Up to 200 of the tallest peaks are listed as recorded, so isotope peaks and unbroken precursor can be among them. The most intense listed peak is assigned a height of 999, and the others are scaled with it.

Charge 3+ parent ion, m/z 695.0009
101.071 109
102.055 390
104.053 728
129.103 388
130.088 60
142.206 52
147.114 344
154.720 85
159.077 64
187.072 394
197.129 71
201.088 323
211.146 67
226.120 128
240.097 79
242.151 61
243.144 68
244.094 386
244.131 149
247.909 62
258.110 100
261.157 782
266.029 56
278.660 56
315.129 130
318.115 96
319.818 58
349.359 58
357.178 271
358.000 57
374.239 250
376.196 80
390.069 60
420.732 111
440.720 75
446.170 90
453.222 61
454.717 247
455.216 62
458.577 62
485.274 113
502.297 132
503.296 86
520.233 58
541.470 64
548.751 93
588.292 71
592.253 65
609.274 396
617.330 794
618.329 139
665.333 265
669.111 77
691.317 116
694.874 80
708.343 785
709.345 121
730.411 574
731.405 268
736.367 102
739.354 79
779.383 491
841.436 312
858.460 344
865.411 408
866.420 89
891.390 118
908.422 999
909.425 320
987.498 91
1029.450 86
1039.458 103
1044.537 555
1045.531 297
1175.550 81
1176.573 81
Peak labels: 147.11 -> y1 +K, 261.16 -> y2 +N, 374.24 -> y3 +L, 502.30 -> y4 +Q, 617.33 -> y5 +D, 730.41 -> y6 +I, 858.46 -> y7 +Q, 987.50 -> y8 +E, 1044.54 -> y9 +G, 1175.55 -> y10 +M, 588.29 -> y10^2, 609.27 -> b5, 708.34 -> b6 +V, 779.38 -> b7 +A, 908.42 -> b8 +E, 454.72 -> b8^2, 1039.46 -> b9 +M, 520.23 -> b9^2, 548.75 -> b10^2 +G, 129.10 -> y1-H2O, 130.09 -> y1-NH3, 244.13 -> y2-NH3, 485.27 -> y4-NH3, 243.14 -> y4-NH3^2, 841.44 -> y7-NH3, 420.73 -> y7-H2O^2, 592.25 -> b5-NH3, 691.32 -> b6-NH3, 891.39 -> b8-NH3, 159.08 -> internal DA-CO, 187.07 -> internal DA, 201.09 -> internal AE, 240.10 -> internal EQ-H2O, 242.15 -> internal QI, 244.09 -> internal DQ, 258.11 -> internal EQ, 315.13 -> internal GEQ, 318.12 -> internal EMG, 357.18 -> internal QID, 446.17 -> internal MGEQ, 101.07 -> imm Q, 102.06 -> imm E, 104.05 -> imm M, 455.22 -> b8^2 13C, 503.30 -> y4 13C, 618.33 -> y5 13C, 709.35 -> b6 13C, 909.43 -> b8 13C
Peptide: K(carb)HNDAVAEMGEQIDQLNK, 80%; alternatively (carb)-KHNDAVAEMGEQIDQLNK, 10%
Positional isomers that this scan does not fully resolve.
Precursor neutral mass: 2081.981 Da

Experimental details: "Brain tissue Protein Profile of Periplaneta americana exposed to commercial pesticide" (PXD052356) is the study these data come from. Organism of origin: Periplaneta americana. Sample details: material: brain tissue; treatment: commercial pesticide (Laxman Rekha). Digestion was done with trypsin. Spectra were acquired by HCD fragmentation; the instrument was Q Exactive.